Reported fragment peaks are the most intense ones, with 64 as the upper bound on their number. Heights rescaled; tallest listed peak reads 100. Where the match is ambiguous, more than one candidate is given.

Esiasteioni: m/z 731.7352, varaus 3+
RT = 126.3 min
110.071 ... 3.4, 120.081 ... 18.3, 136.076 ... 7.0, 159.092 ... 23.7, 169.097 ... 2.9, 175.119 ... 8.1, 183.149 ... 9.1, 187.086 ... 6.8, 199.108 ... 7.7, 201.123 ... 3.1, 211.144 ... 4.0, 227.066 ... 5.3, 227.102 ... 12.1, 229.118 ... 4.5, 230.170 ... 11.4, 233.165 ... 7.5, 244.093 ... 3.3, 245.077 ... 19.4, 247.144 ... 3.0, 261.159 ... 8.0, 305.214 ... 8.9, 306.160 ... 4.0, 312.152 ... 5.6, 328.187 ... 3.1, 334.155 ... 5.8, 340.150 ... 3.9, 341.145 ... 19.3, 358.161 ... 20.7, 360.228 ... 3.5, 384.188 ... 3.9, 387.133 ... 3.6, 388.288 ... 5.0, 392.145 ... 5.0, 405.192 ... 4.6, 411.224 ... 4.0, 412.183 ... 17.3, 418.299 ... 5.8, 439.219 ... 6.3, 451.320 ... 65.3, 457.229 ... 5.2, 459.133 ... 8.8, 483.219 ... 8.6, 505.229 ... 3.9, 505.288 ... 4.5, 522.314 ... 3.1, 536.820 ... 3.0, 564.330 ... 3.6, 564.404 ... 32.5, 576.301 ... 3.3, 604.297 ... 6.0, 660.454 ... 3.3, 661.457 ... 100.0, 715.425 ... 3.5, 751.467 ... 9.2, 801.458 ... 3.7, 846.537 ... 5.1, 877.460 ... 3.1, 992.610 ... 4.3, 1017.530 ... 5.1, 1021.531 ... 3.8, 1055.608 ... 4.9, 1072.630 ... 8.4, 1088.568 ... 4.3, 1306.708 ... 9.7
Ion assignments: 451.32 y1; 564.40 y2; 661.46 y3; 846.54 y5; 1072.63 y7; 536.82 y7^2; 245.08 b2; 358.16 b3; 457.23 b4; 604.30 b5; 1055.61 y7-NH3; 227.07 b2-H2O; 340.15 b3-H2O; 439.22 b4-H2O; 576.30 a5; 169.10 AP internal; 183.15 PL-CO internal; 199.11 PE-CO internal; 201.12 DL-CO internal; 211.14 PL internal; 227.10 PE internal; 229.12 DL internal; 233.17 FI-CO internal; 244.09 EN internal; 247.14 VF internal; 261.16 FI internal; 306.16 FW-CO internal; 328.19 DLV internal; 334.16 FW internal; 341.15 PEN internal; 360.23 LVF internal; 405.19 FWA internal; 412.18 APEN internal; 120.08 immonium F; 159.09 immonium W; 305.21 intact tag
Peptide: EDLVFIFWAPENAPLK[+304.2071] 0.99
Formula: C100[13C]7H158N20[15N]2O27; Calculated mass: 2192.1842 Da; Precursor error: -0.2 ppm; Intensity explained: 75%; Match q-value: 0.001; From protein: Cofilin-1 (Cfl1, P18760); Species: Mus musculus; Observed mass: 2192.184 Da; Stretches of unproven order: E1-D2, I6-A9, P10-E11, N12-A13

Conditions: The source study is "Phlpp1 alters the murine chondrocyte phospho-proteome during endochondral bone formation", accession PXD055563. Species of origin: Mus musculus. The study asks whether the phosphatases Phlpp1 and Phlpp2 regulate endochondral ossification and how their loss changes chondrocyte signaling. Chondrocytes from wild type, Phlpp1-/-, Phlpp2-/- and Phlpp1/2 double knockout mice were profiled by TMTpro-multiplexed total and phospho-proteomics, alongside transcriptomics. Sample conditions: material: chondrocytes; extract: total protein (unenriched); fraction: 07. Proteins were digested with trypsin. MS instrument: Orbitrap Fusion Lumos.